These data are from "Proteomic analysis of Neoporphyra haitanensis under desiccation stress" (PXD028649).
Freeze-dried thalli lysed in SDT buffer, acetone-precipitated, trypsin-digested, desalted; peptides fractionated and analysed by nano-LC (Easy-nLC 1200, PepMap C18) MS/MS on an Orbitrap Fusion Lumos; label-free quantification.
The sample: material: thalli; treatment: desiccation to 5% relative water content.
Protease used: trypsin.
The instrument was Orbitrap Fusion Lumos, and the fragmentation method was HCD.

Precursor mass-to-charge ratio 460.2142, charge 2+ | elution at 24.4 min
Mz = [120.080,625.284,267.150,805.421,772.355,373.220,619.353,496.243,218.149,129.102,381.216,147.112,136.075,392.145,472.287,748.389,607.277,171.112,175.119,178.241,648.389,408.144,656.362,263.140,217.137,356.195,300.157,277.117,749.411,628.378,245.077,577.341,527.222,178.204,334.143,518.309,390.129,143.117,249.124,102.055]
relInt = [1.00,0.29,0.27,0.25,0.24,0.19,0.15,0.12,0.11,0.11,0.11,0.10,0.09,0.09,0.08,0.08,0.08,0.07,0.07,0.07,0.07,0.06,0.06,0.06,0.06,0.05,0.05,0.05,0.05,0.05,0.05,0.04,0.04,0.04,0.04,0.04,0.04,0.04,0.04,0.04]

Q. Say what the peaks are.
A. 147.112: y1 +K | 218.149: y2 +A | 381.216: y3 +Y | 496.243: y4 +D | 625.284: y5 +E | 772.355: y6 +F | 129.102: y1-H2O | 607.277: y5-H2O | 267.150: a2 | 245.077: ED internal | 249.124: FE-CO internal | 277.117: FE internal | 390.129: EDY-H2O internal | 392.145: FED internal | 408.144: EDY internal | 102.055: imm(E) | 120.080: imm(F) | 136.075: imm(Y)

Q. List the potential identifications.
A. FFEDYAK, 0.99
Probable second peptide in the scan: LGEFVPTR, 2+, precursor 459.76. Ions: 171.112: b2 | 175.119: y1 | 300.157: b3 | 373.220: y3 | 472.287: y4 | 805.421: y7